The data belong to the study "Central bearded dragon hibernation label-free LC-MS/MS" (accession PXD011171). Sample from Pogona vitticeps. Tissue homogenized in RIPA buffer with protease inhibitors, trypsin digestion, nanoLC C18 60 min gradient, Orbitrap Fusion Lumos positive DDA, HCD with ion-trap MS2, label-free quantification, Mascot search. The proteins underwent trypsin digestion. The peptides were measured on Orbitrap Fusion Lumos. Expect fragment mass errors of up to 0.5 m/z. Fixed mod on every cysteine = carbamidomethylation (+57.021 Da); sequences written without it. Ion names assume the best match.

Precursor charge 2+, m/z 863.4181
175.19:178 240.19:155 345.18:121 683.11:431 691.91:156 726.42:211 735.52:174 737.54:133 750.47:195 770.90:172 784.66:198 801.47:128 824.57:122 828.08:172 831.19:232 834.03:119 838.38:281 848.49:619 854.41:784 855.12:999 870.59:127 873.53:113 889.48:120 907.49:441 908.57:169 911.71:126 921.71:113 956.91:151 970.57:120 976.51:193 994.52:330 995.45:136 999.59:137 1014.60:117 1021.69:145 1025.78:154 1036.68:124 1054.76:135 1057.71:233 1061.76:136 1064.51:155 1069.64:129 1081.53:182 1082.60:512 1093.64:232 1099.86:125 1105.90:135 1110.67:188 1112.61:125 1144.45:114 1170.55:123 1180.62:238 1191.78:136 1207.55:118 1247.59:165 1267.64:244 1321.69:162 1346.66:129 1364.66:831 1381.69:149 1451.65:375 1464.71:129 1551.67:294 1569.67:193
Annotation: 175.19 [y1]; 240.19 [b3-H2O]; 345.18 [b4]; 750.47 [y6]; 784.66 [y14++]; 828.08 [y15++]; 854.41 [precursor-H2O++]; 889.48 [y7-NH3]; 976.51 [b10]; 1093.64 [y9-NH3]; 1110.67 [y9]; 1180.62 [y10-NH3]; 1191.78 [b12]; 1267.64 [y11-NH3]; 1364.66 [y12-NH3]; 1381.69 [y12]; 1451.65 [y13-NH3]; 1464.71 [b14]; 1551.67 [b15]
Putative peptide: ASVSPSSGFRSQSWSR
Probability correct: 99%
PTMs: none
Molecular formula: C73H112N24O25
Calculated mass: 1724.8230 Da
Mass error: -0.8 ppm
Explained intensity: 35%
Backbone bonds with an ion: 8 of 15
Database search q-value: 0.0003
Precursor neutral mass: 1724.822 Da
Order taken from the database: V3-S4, P5-S7, G8-R10, S11-Q12, S13-W14